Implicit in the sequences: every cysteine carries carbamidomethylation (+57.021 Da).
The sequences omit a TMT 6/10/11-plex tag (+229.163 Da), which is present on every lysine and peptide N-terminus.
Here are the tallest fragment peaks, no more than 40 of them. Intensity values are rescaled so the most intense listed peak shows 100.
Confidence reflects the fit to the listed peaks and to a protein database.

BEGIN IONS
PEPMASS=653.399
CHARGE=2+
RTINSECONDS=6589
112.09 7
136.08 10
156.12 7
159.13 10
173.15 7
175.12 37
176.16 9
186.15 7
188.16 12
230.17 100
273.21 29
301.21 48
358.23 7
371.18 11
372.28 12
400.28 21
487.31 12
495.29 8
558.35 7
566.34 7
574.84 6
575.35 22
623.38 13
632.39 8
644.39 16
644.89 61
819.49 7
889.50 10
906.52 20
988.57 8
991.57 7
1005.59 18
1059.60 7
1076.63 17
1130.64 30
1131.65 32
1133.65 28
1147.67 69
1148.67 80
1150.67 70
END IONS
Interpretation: AVSASKER, probability 99%
Monoisotopic mass: 1304.7818 Da; Explained intensity: 46%; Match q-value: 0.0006; Measured neutral mass: 1304.783 Da
Peak annotations:
112.09,Imm-R-NH3
175.12,y1
230.17,whole tag
273.21,a1
301.21,b1
372.28,a2
400.28,b2
487.31,b3
558.35,b4
644.39,precursor-H2O 2+
644.89,precursor-NH3 2+
819.49,y5
889.50,y6-NH3
906.52,y6
988.57,y7-NH3
1005.59,y7

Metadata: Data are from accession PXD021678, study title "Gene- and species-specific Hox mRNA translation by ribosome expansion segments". Sample origin: Mus musculus. The study asks how a stem-loop in the 5' UTR of mouse Hoxa9 mRNA recruits ribosomes through rRNA expansion segment ES9S. RNA-protein complexes were pulled down with 4xS1m-aptamer fusion RNAs (Hoxa9 elements P3 and P4 in C3H/10T1/2 cell lysate; Hoxa9 IRES180 and an unrelated viral IRES in E11.5 embryo lysate) against an aptamer-only control, and quantified by TMT 6plex. Conditions of this sample: strain: C3H/10T1/2; material: cell lysate; extract: 4xS1m aptamer RNA pulldown, RNase A eluate. The peptides come from proteins digested with trypsin. The measurements used LTQ Orbitrap Elite as the mass spectrometer and HCD for fragmentation.